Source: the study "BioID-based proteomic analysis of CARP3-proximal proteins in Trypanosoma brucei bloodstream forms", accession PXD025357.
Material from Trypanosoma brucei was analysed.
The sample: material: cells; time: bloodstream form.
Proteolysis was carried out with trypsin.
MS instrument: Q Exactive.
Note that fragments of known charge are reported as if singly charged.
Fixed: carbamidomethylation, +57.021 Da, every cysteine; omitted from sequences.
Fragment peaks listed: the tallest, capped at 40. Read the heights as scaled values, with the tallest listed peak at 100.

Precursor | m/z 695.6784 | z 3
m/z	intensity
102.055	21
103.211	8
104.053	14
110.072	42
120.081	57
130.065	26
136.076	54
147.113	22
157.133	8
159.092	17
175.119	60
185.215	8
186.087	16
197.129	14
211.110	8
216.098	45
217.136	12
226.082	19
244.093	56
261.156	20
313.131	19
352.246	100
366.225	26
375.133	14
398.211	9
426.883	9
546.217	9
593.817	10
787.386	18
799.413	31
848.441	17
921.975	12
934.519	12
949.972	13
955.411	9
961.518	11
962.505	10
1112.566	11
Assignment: NEMLDVADHVLGVFFHNK [0.90]
Modifications: none
Molecular formula: C94H141N25O27S
Bond coverage: 8 of 17
Protein match: Structural maintenance of chromosomes protein (Tb05.6E7.170, Q57UB5)
Taxon: Trypanosoma brucei
Measured neutral mass: 2084.013 Da
Stretches of unproven order: N1-E2, D5-V10, G12-F15
Peaks accounted for: immonium E 102.055; immonium M 104.053; immonium H 110.072; immonium F 120.081; y1 147.113; a2 216.098; b2-H2O 226.082; b2 244.093; y2 261.156; b3 375.133; y3 398.211; y14++ 799.413; y7 848.441; y8 961.518